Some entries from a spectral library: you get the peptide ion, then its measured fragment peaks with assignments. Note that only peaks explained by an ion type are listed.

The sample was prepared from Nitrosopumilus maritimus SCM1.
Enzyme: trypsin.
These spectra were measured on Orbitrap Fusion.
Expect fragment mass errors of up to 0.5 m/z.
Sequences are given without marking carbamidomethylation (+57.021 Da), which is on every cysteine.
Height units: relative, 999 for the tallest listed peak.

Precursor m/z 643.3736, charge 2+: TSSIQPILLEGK
129.15; 110 = y1-18
147.14; 63 = y1
161.15; 106 = a2
171.13; 59 = b2-18
189.19; 105 = b2
204.22; 103 = y2
258.16; 310 = b3-18
276.15; 95 = b3
333.23; 75 = y3
361.25; 88 = a4
371.25; 139 = b4-18
389.26; 60 = b4
440.32; 77 = y8-18^2+
446.31; 114 = y4
517.37; 55 = b5
559.37; 114 = y5
769.60; 999 = y7
770.53; 425 = y7 13C
879.59; 77 = y8-18
880.57; 295 = y8-17
881.56; 143 = y8-17 13C
897.57; 263 = y8
898.61; 132 = y8 13C
1010.66; 95 = y9
1097.73; 152 = y10
1098.73; 76 = y10 13C
Confidence in the match: very high, 99%

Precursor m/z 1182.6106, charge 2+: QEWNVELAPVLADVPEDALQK
258.13; 99 = b2
427.19; 73 = b3-17
444.24; 85 = b3
459.30; 86 = y4
540.25; 52 = b4-18
541.26; 135 = b4-17
558.28; 77 = b4
629.33; 60 = a5
639.30; 64 = b5-18
640.30; 359 = b5-17
641.33; 133 = b5-17 13C
657.34; 119 = b5
768.37; 57 = b6-18
769.36; 158 = b6-17
770.37; 46 = b6-17 13C
786.44; 90 = b6
800.48; 642 = y7
801.48; 204 = y7 13C
882.40; 113 = b7-17
899.48; 327 = b7 or y8
952.50; 88 = b8-18
953.48; 176 = b8-17
954.46; 92 = b8-17 13C
970.52; 160 = b8
971.49; 81 = b8 13C
1014.56; 109 = y9
1015.60; 75 = y9 13C
1085.61; 145 = y10
1086.66; 49 = y10 13C
1173.60; 59 = prec-18^2+
1198.71; 115 = y11
1199.72; 89 = y11 13C
1394.83; 999 = y13
1395.82; 767 = y13 13C
1465.85; 364 = y14
1466.85; 272 = y14 13C
1578.94; 114 = y15
1579.90; 93 = y15 13C
1707.94; 90 = y16
1708.96; 112 = y16 13C
Confidence in the match: very high, 99%